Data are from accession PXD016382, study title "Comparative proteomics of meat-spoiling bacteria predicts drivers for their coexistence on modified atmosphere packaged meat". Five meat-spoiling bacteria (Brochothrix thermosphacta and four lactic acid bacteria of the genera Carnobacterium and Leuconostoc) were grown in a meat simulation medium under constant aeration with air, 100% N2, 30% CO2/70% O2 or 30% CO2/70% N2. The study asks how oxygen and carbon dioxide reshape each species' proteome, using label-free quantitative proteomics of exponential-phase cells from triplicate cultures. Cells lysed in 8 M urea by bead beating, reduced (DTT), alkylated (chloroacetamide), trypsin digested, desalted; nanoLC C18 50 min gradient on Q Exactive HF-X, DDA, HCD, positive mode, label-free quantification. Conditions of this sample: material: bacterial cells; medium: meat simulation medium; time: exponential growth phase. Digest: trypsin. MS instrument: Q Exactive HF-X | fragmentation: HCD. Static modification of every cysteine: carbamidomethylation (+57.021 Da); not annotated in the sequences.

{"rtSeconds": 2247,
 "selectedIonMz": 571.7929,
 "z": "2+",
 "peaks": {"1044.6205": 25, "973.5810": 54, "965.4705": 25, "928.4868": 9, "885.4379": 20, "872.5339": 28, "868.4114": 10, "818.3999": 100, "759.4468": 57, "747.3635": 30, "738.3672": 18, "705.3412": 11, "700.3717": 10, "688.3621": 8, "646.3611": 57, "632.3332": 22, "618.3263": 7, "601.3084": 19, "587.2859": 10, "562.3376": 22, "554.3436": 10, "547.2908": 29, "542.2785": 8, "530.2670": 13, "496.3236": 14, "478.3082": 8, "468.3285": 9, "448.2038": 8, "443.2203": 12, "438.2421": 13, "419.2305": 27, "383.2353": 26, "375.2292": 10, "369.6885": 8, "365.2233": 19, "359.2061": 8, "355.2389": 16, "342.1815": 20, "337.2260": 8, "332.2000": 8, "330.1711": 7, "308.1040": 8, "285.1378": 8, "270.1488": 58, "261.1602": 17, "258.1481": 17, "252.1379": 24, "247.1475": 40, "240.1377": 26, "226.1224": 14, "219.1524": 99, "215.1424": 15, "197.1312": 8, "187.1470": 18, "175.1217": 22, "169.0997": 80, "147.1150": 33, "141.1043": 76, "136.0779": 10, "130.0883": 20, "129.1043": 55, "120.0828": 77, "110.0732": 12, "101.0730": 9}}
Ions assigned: 147.1150 = y1, 438.2421 = y3, 601.3084 = y4, 738.3672 = y5, 369.6885 = y5++, 885.4379 = y6, 443.2203 = y6++, 258.1481 = b3, 542.2785 = b5, 705.3412 = b6, 868.4114 = b7, 129.1043 = y1-H2O, 130.0883 = y1-NH3, 240.1377 = b3-H2O, 101.0730 = immonium Q, 110.0732 = immonium H, 120.0828 = immonium F, 136.0779 = immonium Y
ID: GSIFHYYQK
How sure: 99%
Alternative assignments: n/a
Modifications: none
Mass error: +13.6 ppm
Bonds covered: 6 of 8
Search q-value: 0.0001